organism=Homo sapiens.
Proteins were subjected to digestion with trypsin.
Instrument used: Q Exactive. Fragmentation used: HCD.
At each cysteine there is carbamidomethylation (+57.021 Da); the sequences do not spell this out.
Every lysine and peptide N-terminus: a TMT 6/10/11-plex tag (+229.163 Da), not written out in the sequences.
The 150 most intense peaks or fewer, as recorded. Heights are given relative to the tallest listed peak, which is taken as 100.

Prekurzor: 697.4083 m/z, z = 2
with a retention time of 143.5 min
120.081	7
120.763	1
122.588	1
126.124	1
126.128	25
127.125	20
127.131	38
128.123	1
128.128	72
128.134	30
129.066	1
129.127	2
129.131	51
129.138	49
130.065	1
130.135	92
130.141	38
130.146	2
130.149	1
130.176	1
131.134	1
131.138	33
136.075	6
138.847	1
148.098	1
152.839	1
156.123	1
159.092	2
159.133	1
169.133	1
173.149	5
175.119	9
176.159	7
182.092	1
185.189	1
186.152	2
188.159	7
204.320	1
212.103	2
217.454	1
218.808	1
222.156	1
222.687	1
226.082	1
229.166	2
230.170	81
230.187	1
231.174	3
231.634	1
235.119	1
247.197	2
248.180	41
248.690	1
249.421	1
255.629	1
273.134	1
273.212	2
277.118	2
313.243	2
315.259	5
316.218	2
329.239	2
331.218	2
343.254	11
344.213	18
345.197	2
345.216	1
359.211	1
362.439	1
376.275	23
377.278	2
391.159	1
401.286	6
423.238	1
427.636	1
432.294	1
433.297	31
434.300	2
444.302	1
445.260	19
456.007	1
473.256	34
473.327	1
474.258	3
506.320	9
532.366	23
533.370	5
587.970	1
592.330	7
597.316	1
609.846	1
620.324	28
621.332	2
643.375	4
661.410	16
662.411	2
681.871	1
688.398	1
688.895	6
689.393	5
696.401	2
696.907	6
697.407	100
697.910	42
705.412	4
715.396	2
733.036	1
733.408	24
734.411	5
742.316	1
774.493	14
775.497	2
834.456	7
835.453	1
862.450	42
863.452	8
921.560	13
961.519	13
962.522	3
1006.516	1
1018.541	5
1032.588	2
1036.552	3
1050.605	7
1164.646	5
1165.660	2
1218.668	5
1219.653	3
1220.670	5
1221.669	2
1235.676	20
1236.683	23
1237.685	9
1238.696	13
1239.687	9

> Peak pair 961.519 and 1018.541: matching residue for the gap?
Delta = 57.022; match: glycine (G) (residue mass 57.021).

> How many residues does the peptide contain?
Number of residues: 8.

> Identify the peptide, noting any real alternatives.
- NEFLEVGK (0.99)

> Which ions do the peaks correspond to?
376.28 -> y1 | 433.30 -> y2 | 532.37 -> y3 | 661.41 -> y4 | 774.49 -> y5 | 921.56 -> y6 | 1050.61 -> y7 | 344.21 -> b1 | 473.26 -> b2 | 620.32 -> b3 | 733.41 -> b4 | 862.45 -> b5 | 961.52 -> b6 | 1018.54 -> b7 | 1032.59 -> y7-H2O | 715.40 -> b4-H2O | 316.22 -> a1 | 445.26 -> a2 | 592.33 -> a3 | 705.41 -> a4 | 834.46 -> a5 | 688.40 -> parent-H2O(2+) | 688.90 -> parent-NH3(2+) | 697.41 -> parent(2+) | 277.12 -> internal EF | 120.08 -> immonium F | 230.17 -> cleaved tag | 126.12 -> reporter | 126.13 -> reporter | 127.13 -> reporter | 127.13 -> reporter | 128.12 -> reporter | 128.13 -> reporter | 128.13 -> reporter | 129.13 -> reporter | 129.13 -> reporter | 129.14 -> reporter | 130.14 -> reporter | 130.14 -> reporter | 130.15 -> reporter | 131.13 -> reporter | 131.14 -> reporter | 231.17 -> cleaved tag 13C | 345.22 -> b1 13C | 377.28 -> y1 13C | 434.30 -> y2 13C | 474.26 -> b2 13C | 533.37 -> y3 13C | 621.33 -> b3 13C | 662.41 -> y4 13C | 689.39 -> parent-NH3(2+) 13C | 697.91 -> parent(2+) 13C | 734.41 -> b4 13C | 775.50 -> y5 13C | 835.45 -> a5 13C | 863.45 -> b5 13C | 962.52 -> b6 13C

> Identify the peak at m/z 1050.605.
The peak at m/z 1050.605 is assigned to y7, which represents the last 7 residues (EFLEVGK), charge 1+.